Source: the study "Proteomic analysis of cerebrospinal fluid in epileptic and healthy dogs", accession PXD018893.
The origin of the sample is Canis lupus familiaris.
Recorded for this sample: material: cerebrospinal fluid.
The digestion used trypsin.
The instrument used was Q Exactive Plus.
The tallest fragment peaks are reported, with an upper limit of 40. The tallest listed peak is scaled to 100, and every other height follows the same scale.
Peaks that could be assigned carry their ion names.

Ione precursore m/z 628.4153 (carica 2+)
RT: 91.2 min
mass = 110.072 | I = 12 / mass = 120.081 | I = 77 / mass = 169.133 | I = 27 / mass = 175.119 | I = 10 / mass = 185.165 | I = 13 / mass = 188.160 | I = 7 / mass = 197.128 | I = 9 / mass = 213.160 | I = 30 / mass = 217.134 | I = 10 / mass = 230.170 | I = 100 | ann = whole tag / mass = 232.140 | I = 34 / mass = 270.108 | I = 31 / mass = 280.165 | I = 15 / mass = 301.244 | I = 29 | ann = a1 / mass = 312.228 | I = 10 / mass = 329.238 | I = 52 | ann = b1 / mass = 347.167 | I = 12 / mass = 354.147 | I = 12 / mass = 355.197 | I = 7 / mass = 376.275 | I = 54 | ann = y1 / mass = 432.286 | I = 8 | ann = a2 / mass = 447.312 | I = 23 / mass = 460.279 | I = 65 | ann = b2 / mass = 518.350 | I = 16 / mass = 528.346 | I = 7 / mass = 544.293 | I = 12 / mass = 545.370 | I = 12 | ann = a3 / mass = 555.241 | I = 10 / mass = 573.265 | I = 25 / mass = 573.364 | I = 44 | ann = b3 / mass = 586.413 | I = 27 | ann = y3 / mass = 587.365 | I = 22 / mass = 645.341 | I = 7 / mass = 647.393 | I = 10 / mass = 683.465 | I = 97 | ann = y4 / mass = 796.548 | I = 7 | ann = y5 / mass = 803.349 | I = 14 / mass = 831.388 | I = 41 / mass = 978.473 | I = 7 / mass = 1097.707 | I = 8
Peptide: (tmt)-VMLPPLK(tmt), 98%
Mods: a TMT 6/10/11-plex tag on the N-terminus and a TMT 6/10/11-plex tag on K7
Formula: C54[13C]8H108N10[15N]2O12S
Mass error: +1.7 ppm
Share of listed intensity explained: 49%
Backbone bonds with an ion: 5 of 6
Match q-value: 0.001